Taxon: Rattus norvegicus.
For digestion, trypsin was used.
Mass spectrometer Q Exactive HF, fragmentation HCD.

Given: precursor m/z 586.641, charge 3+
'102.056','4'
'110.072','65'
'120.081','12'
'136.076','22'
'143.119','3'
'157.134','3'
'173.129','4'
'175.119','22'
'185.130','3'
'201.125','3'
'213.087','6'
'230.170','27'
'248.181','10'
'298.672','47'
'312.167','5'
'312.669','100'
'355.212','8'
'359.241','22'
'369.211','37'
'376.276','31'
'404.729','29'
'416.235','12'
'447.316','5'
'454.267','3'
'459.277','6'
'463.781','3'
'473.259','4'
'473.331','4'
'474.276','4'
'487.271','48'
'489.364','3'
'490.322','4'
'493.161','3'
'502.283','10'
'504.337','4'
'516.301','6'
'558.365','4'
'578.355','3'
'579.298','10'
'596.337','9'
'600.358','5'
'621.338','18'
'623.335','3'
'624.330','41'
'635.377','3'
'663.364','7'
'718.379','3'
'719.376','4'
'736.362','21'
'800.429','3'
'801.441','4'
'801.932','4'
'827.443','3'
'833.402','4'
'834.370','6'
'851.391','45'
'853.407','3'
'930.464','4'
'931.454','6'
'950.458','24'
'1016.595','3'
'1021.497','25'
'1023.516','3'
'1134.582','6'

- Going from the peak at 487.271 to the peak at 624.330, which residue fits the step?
  A difference of 137.059 is observed; it matches histidine (H), residue mass 137.059.

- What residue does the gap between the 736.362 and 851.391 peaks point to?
  Measured gap 115.029 versus residue mass 115.027: a match to asparagine (N) with deamidation.

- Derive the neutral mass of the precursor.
  Evaluating 3 × (m/z − 1.00728) gives 1756.901 Da.

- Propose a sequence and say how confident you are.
  1) (tmt)-GEAHLAVN(deam)DFDLAR	99%

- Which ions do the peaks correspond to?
  175.119 y1
359.241 y3
621.338 y5
736.362 y6
851.391 y7
950.458 y8
1021.497 y9
1134.582 y10
416.235 b2
487.271 b3
624.330 b4
312.669 b4²⁺
369.211 b5²⁺
404.729 b6²⁺
454.267 b7²⁺
834.370 y7-NH3
459.277 a3
596.337 a4
157.134 int. LA-CO
185.130 int. LA
102.056 imm(E)
110.072 imm(H)
120.081 imm(F)
230.170 intact tag